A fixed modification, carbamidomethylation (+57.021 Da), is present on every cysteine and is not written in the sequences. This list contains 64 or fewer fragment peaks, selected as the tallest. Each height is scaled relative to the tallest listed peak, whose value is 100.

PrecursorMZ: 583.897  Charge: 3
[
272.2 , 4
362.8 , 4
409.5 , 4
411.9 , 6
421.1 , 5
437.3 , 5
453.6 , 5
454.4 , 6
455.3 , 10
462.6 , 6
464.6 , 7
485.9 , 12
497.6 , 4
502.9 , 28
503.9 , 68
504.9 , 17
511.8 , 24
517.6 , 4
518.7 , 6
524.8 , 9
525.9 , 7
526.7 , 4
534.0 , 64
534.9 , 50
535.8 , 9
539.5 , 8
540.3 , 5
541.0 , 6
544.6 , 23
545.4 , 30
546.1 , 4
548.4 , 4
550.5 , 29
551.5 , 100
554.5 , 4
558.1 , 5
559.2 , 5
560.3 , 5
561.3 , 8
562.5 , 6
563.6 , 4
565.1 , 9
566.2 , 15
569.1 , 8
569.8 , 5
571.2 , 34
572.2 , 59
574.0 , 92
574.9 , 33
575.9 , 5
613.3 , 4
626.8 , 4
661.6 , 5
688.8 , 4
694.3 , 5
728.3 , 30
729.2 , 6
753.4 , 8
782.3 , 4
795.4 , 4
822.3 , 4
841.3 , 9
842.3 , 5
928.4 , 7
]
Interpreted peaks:
y6: 728.3
y7 +L: 841.3
y8 +S: 928.4
b6: 694.3
b7 +Q: 822.3
b8^2 +S: 455.3
b9^2 +L: 511.8
b11^2 +DD: 626.8
b7-H3PO4^2: 362.8
b9-H3PO4^2: 462.6
b9-H2O^2: 502.9
b14-H3PO4^2: 753.4
parent-H3PO4^3: 551.5
y6 M+1: 729.2
y7 M+1: 842.3
Interpretation: RS(ph)PSADQSLDDS(ph)PSK
Match probability: 0.70
Close rivals: RSPS(ph)ADQSLDDS(ph)PSK, probability 0.20; RS(ph)PSADQSLDDSPS(ph)K, probability 0.10
Positional isomers that this scan does not fully resolve.
Protein match: Potassium voltage-gated channel subfamily KQT member 2 (Kcnq2, Q9Z351); Location: 437-451; Organism: Mus musculus

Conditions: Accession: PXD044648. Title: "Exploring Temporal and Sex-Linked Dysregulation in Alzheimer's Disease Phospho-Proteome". The sample derives from Mus musculus. Conditions of this sample: material: hippocampus; time: 9 months of age; extract: TiO2-enriched phosphopeptides. The digestion used trypsin. Precursors were fragmented using CID; instrument: LTQ Orbitrap Elite. Low-resolution MS/MS; allow 0.5 m/z on fragment masses.